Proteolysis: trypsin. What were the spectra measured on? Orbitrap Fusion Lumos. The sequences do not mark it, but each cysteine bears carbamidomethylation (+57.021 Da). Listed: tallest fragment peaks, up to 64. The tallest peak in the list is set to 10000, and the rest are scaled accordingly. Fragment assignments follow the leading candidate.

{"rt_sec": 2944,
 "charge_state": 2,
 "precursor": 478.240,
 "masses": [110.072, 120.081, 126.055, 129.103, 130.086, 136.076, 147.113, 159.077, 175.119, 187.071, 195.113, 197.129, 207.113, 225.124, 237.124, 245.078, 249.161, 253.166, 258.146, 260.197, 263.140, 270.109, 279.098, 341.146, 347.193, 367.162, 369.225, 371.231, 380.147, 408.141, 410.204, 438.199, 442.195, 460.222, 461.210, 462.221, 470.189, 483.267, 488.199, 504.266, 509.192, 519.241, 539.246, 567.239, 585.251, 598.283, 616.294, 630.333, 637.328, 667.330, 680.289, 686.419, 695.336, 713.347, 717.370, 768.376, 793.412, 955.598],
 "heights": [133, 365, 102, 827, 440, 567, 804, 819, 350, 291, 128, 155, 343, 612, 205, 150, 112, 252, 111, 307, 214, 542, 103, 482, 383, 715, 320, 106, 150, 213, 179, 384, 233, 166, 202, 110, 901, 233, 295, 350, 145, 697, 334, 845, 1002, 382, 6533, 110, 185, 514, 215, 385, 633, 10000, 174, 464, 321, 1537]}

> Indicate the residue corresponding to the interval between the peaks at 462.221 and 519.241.
The separation is 57.020, consistent with glycine (G) at residue mass 57.021.

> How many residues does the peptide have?
9 residues.

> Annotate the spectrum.
y1	147.113
y3	347.193
y4	462.221
y5	519.241
y6	616.294
y7	713.347
y1-H2O	129.103
y1-NH3	130.086
y2-H2O	258.146
y6-H2O	598.283
y7-H2O	695.336
b2-H2O	225.124
int(DA-CO)	159.077
int(DA)	187.071
int(PP)	195.113
int(PGD)	270.109
int(PGDA)	341.146
int(PPGD)	367.162
int(PPGDA)	438.199
int(PGDAE)	470.189
int(PPGDAE)	567.239

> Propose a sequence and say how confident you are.
[Acetyl]-SIPPGDAEK
Chance of being right: 99%

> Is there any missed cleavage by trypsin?
No site was missed.

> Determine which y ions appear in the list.
y1, y3, y4, y5, y6 and y7.

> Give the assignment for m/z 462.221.
m/z 462.221 is labelled y4, which refers to the last 4 residues (DAEK), charge 1+.

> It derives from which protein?
Cytochrome c domain-containing protein (g.28514, A0A1B6G692, Cuerna arida), residues 2 to 10.